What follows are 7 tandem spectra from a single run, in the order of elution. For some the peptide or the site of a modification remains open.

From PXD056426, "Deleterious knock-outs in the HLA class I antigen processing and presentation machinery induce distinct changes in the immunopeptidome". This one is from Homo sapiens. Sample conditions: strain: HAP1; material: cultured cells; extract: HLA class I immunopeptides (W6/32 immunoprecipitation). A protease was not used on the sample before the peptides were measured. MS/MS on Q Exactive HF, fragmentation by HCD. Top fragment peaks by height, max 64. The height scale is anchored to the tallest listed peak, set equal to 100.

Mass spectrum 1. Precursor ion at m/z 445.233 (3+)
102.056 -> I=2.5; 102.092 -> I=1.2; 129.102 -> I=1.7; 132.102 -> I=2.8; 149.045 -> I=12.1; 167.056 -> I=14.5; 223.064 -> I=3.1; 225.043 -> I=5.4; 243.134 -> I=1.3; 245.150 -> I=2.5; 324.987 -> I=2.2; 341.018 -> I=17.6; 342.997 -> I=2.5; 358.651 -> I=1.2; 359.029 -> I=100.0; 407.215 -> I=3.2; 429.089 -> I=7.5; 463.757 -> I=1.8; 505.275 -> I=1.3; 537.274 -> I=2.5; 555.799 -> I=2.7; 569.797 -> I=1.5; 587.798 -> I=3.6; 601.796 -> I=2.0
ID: RELEERIM(ox)EL
Match confidence: probable
Molecular formula: C55H96N16O20S
Cleavages seen: 4 of 9
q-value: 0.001
Annotated peaks:
* 407.215 = b_6^2+
* 132.102 = y_1
* 537.274 = b_8^2+
* 102.056 = Imm-E
* 601.796 = b_9^2+
* 463.757 = b_7^2+
* 243.134 = y_2-H2O

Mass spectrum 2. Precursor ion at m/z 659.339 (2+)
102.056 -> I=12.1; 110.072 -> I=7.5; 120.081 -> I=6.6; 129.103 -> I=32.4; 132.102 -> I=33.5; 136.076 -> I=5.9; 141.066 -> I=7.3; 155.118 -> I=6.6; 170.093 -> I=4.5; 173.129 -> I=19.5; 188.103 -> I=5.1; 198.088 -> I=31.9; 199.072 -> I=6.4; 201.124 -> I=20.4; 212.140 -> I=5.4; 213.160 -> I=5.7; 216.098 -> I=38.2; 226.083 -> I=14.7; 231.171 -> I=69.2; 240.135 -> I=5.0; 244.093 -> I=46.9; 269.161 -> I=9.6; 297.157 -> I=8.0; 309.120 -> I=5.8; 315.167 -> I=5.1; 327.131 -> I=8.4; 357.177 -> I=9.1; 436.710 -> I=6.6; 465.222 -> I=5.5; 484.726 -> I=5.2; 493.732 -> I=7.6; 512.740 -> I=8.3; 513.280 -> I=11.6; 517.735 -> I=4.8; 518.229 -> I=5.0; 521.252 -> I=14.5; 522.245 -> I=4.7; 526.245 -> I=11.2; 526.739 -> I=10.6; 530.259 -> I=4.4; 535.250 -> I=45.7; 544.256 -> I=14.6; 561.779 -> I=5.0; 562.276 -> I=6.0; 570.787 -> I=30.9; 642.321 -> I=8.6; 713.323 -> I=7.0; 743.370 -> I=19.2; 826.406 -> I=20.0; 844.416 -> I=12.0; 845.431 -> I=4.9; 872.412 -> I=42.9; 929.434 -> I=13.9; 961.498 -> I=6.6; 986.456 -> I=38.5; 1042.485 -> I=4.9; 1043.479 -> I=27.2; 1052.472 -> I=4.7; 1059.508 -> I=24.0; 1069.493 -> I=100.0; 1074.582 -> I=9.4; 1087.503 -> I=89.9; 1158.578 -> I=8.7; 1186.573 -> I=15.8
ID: NELRETEGGTVL
Match confidence: confident
Molecular formula: C54H92N16O22
Cleavages seen: 10 of 11
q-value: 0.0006
Annotated peaks:
* 1069.493 = b_10-H2O
* 1087.503 = b_10
* 231.171 = y_2
* 244.093 = b_2
* 535.250 = b_10-H2O^2+
* 872.412 = b_7
* 986.456 = b_9
* 216.098 = a_2
* 132.102 = y_1
* 1059.508 = a_10
* 201.124 = internal-TV
* 173.129 = internal-TV-CO
* 743.370 = b_6
* 1186.573 = b_11
* 226.083 = b_2-H2O
* 544.256 = b_10^2+
* 929.434 = b_8
* 102.056 = Imm-E
* 844.416 = a_7
* 513.280 = b_4
* 1074.582 = y_10
* 357.177 = b_3
* 1158.578 = a_11
* 642.321 = b_5
* 493.732 = b_9^2+
* 436.710 = b_7^2+
* 961.498 = y_9
* 213.160 = y_2-H2O
* 465.222 = b_8^2+
* 484.726 = b_9-H2O^2+
* 315.167 = internal-GGTV

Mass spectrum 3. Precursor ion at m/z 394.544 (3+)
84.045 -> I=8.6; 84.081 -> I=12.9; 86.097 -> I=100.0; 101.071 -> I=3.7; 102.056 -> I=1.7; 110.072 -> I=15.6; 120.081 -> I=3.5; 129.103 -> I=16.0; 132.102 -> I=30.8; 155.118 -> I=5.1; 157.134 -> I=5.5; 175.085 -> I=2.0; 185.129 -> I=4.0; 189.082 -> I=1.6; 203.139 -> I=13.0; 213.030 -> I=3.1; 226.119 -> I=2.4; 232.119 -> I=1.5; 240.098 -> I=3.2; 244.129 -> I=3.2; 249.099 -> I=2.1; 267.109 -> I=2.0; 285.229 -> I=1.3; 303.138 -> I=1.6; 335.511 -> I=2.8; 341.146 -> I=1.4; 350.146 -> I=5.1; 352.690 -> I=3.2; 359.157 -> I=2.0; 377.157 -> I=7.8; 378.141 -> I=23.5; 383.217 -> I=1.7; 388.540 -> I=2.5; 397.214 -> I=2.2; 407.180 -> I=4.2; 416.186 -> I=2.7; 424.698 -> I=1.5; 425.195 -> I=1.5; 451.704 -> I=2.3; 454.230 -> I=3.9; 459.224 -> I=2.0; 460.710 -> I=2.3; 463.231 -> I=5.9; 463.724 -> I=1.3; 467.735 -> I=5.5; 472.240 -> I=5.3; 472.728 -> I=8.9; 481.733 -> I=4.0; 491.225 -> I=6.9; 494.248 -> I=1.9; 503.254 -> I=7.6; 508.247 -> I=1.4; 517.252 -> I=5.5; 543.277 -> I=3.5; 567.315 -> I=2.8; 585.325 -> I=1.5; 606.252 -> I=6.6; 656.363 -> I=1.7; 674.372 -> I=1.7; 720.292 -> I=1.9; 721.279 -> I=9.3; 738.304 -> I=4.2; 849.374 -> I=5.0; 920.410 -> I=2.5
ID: QEHIDDKIAL
Match confidence: probable
Molecular formula: C51H84N14O18
Cleavages seen: 4 of 9
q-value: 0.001
Annotated peaks:
* 86.097 = Imm-L/I
* 132.102 = y_1
* 378.141 = b_3-NH3
* 110.072 = Imm-H
* 203.139 = y_2
* 84.081 = Imm-K-NH3
* 721.279 = b_6-NH3
* 84.045 = Imm-E-H2O
* 377.157 = b_3-H2O
* 491.225 = b_4-NH3
* 606.252 = b_5-NH3
* 517.252 = b_9-NH3^2+
* 472.240 = internal-IDDK
* 849.374 = b_7-NH3
* 738.304 = b_6
* 481.733 = b_8-NH3^2+
* 185.129 = y_2-H2O
* 101.071 = a_1
* 244.129 = internal-DK
* 240.098 = b_2-H2O
* 388.540 = precursor-H2O^3+
* 249.099 = internal-EH-H2O
* 267.109 = internal-EH
* 359.157 = internal-DDK
* 720.292 = b_6-H2O
* 656.363 = y_6-H2O
* 102.056 = Imm-E
* 674.372 = y_6
* 189.082 = b_3-H2O^2+
* 303.138 = b_5-H2O^2+
* 425.195 = b_7-NH3^2+
* 424.698 = b_7-H2O^2+
* 508.247 = b_4

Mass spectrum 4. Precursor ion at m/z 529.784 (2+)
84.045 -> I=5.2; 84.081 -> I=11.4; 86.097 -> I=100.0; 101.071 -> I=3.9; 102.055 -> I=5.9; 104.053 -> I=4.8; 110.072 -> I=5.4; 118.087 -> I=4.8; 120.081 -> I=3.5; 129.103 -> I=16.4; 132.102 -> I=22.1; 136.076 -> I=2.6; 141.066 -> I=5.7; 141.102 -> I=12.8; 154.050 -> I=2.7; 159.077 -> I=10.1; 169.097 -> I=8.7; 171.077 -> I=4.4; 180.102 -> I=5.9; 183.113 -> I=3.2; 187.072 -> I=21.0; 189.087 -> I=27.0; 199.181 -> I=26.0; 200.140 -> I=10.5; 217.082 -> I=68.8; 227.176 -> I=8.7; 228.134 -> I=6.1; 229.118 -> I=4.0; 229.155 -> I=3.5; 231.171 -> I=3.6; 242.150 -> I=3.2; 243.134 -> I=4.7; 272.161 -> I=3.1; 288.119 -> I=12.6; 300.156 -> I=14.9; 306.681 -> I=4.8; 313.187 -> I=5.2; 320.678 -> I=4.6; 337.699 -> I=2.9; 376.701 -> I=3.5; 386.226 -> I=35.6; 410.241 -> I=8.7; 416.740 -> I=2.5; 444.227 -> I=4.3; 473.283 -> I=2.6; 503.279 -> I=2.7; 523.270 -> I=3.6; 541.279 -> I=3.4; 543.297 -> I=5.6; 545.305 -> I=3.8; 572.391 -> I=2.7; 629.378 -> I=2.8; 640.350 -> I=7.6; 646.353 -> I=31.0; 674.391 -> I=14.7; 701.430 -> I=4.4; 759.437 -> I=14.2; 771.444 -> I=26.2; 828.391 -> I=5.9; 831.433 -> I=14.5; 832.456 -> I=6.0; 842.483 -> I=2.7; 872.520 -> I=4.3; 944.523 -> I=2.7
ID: SEAPPSKMVL
Match confidence: confident
Molecular formula: C46H79N11O15S
Cleavages seen: 5 of 9
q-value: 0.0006
Annotated peaks:
* 86.097 = Imm-L/I
* 217.082 = b_2
* 386.226 = y_7^2+
* 189.087 = a_2
* 771.444 = y_7
* 132.102 = y_1
* 674.391 = y_6
* 141.102 = internal-AP-CO
* 288.119 = b_3
* 84.081 = Imm-K-NH3
* 410.241 = internal-PPSK
* 169.097 = internal-AP
* 640.350 = internal-PPSKMV
* 828.391 = b_8
* 102.055 = Imm-E
* 543.297 = internal-PSKMV
* 84.045 = Imm-E-H2O
* 313.187 = internal-PSK
* 104.053 = Imm-M
* 444.227 = internal-PSKM
* 231.171 = y_2
* 541.279 = internal-PPSKM
* 337.699 = y_6^2+
* 842.483 = y_8
* 473.283 = y_4-NH3

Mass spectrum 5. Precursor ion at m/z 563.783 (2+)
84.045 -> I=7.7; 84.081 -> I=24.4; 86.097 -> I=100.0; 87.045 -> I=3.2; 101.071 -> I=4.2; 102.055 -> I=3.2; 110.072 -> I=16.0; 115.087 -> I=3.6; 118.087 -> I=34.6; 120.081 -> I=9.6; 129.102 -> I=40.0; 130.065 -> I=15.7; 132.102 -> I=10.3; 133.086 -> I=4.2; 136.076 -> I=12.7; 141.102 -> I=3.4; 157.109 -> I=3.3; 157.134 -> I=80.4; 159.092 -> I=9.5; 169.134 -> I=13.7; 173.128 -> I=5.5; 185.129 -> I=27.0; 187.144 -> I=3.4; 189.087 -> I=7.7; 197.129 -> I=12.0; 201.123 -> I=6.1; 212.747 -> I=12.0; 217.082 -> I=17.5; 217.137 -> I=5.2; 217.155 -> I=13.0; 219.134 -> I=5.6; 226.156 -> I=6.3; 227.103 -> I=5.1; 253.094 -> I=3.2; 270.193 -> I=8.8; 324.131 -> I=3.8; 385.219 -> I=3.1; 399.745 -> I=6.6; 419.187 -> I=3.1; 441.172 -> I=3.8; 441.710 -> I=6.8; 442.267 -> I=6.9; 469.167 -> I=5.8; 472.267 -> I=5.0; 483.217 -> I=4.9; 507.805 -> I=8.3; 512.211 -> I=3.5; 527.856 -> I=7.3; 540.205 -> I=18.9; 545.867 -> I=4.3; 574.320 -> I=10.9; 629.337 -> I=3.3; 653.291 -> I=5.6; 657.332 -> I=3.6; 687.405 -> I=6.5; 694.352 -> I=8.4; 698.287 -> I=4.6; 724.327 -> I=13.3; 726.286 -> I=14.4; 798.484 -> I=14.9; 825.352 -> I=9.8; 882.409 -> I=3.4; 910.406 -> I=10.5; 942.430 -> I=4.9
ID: ALSEDHAWVV
Match confidence: confident
Molecular formula: C51H75N13O16
Cleavages seen: 5 of 9
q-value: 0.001
Annotated peaks:
* 86.097 = Imm-L/I
* 157.134 = a_2
* 118.087 = y_1
* 185.129 = b_2
* 217.082 = internal-SE
* 110.072 = Imm-H
* 724.327 = b_7
* 217.155 = y_2
* 910.406 = b_8
* 159.092 = Imm-W
* 189.087 = internal-SE-CO
* 84.045 = Imm-E-H2O
* 201.123 = internal-LS
* 469.167 = internal-SEDH
* 653.291 = b_6
* 173.128 = internal-LS-CO
* 942.430 = y_8
* 324.131 = internal-DHA
* 882.409 = a_8
* 253.094 = internal-DH
* 102.055 = Imm-E

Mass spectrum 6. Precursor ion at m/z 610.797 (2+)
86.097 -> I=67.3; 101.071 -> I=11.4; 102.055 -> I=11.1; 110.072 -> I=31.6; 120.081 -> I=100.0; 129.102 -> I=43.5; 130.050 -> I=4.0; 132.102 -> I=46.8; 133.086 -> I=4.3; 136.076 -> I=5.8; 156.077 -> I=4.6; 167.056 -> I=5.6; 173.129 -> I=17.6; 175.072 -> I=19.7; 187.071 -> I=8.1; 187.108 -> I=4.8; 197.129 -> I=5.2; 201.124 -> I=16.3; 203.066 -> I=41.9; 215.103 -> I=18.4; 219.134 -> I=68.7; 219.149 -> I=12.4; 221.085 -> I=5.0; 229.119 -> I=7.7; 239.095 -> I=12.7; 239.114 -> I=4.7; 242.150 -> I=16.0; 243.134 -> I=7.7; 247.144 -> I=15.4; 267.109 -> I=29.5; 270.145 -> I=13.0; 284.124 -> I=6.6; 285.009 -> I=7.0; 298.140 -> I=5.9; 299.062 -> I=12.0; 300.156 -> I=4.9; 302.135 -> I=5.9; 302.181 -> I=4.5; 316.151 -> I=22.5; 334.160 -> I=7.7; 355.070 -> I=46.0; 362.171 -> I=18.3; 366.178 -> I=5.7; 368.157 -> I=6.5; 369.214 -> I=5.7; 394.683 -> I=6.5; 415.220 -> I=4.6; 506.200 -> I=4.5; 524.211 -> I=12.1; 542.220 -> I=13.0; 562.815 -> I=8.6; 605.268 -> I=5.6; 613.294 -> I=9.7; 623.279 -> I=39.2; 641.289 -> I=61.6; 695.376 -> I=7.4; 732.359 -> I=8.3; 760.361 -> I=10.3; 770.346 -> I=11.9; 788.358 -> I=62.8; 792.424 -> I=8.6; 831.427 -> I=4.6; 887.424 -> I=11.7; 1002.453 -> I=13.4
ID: HETSSVFVDSL
Match confidence: confident
Molecular formula: C53H81N13O20
Cleavages seen: 8 of 10
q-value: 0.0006
Annotated peaks:
* 120.081 = Imm-F
* 219.134 = y_2
* 86.097 = Imm-L/I
* 788.358 = b_7
* 641.289 = b_6
* 132.102 = y_1
* 203.066 = internal-DS
* 623.279 = b_6-H2O
* 110.072 = Imm-H
* 267.109 = b_2
* 316.151 = y_3-H2O
* 175.072 = internal-SS
* 215.103 = internal-VD
* 362.171 = internal-FVD
* 201.124 = y_2-H2O
* 247.144 = internal-VF
* 1002.453 = b_9
* 542.220 = b_5
* 219.149 = internal-VF-CO
* 524.211 = b_5-H2O
* 770.346 = b_7-H2O
* 887.424 = b_8
* 102.055 = Imm-E
* 760.361 = a_7
* 613.294 = a_6
* 334.160 = y_3
* 284.124 = internal-VDS-H2O
* 368.157 = b_3
* 394.683 = b_7^2+
* 302.135 = internal-VDS
* 187.108 = internal-SV
* 239.114 = a_2
* 415.220 = y_4-H2O

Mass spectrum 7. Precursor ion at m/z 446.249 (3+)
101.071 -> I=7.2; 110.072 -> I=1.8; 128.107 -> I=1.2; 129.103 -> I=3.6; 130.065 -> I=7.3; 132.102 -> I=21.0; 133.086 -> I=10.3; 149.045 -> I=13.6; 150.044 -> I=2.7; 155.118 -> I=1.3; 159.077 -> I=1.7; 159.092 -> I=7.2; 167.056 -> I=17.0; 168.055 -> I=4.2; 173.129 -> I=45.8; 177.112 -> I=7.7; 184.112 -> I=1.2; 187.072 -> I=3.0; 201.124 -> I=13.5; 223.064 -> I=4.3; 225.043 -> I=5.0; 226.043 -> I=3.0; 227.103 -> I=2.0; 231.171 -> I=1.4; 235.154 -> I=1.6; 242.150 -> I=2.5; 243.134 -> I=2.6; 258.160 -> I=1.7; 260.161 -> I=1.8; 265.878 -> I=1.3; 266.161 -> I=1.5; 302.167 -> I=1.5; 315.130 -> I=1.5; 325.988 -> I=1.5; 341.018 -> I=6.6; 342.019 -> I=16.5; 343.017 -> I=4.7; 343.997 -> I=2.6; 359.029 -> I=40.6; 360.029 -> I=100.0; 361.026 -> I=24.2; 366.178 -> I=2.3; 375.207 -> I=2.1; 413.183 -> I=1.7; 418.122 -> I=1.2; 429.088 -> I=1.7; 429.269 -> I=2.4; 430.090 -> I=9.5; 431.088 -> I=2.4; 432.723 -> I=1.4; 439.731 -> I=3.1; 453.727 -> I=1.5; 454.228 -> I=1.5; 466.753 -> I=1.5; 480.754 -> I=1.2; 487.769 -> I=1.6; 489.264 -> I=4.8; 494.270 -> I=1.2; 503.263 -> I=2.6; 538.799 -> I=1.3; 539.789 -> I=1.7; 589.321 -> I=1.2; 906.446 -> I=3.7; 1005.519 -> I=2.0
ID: TVLDHKPEWVL
Match confidence: likely
Annotated peaks:
* 173.129 = a_2
* 132.102 = y_1
* 201.124 = b_2
* 159.092 = Imm-W
* 503.263 = y_8-H2O^2+
* 366.178 = internal-LDH
* 1005.519 = y_8-H2O
* 110.072 = Imm-H
* 413.183 = internal-PEW
* 231.171 = y_2
* 494.270 = internal-LDHK